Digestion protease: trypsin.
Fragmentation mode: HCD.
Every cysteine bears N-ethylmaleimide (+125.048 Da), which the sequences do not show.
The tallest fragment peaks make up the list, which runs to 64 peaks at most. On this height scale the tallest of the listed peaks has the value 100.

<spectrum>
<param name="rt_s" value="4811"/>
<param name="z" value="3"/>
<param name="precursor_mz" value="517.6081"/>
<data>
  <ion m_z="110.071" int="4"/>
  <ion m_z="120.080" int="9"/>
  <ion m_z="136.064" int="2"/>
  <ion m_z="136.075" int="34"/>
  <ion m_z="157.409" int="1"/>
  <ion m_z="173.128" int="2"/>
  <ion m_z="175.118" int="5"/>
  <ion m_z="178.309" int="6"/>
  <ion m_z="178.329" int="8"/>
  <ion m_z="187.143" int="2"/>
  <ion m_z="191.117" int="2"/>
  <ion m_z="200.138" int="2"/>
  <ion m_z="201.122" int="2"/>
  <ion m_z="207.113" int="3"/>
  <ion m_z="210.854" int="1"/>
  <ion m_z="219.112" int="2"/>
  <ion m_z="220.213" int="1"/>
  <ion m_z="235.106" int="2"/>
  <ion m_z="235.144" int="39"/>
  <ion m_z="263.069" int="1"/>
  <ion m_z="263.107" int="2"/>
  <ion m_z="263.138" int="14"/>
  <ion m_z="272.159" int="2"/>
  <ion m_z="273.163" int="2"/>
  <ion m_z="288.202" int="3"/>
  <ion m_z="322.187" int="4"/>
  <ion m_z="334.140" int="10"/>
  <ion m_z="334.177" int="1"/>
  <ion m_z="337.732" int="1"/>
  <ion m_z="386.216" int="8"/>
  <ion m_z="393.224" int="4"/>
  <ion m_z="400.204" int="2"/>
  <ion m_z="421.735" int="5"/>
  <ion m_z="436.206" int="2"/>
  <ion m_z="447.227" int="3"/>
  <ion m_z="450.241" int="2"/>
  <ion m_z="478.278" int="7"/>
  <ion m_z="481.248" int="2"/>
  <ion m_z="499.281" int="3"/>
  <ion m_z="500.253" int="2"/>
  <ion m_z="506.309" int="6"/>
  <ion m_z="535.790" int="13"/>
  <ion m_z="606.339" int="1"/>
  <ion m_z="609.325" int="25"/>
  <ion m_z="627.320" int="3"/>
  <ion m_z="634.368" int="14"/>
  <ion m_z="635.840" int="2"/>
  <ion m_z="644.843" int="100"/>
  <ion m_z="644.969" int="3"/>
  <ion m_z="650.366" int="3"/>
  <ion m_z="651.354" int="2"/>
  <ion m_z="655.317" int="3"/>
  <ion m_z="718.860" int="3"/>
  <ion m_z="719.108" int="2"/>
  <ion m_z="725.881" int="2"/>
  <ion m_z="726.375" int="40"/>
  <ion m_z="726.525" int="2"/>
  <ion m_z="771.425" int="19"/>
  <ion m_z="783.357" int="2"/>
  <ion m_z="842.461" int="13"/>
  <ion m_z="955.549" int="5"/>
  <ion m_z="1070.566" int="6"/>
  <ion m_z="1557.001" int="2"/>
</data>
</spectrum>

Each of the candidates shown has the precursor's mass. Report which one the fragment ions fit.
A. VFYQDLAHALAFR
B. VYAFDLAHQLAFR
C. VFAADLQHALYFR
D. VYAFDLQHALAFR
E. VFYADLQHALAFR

B.

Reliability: 99%
Marked peaks: 644.843 = y11++, 726.375 = y12++, 235.144 = a2, 136.075 = imm Y, 609.325 = y10++, 771.425 = y6, 263.138 = b2, 634.368 = y5, 535.790 = y9++, 842.461 = y7, 334.140 = internal AFD, 120.080 = imm F, 386.216 = y6++, 478.278 = y8++, 1070.566 = y9, 506.309 = y4, 175.118 = y1, 955.549 = y8, 421.735 = y7++, 393.224 = y3, 110.071 = imm H, 322.187 = y2, 207.113 = internal YA-CO, 191.117 = internal AF-CO, 235.106 = internal YA, 635.840 = y11-H2O++, 219.112 = internal AF, 481.248 = b4, 334.177 = b3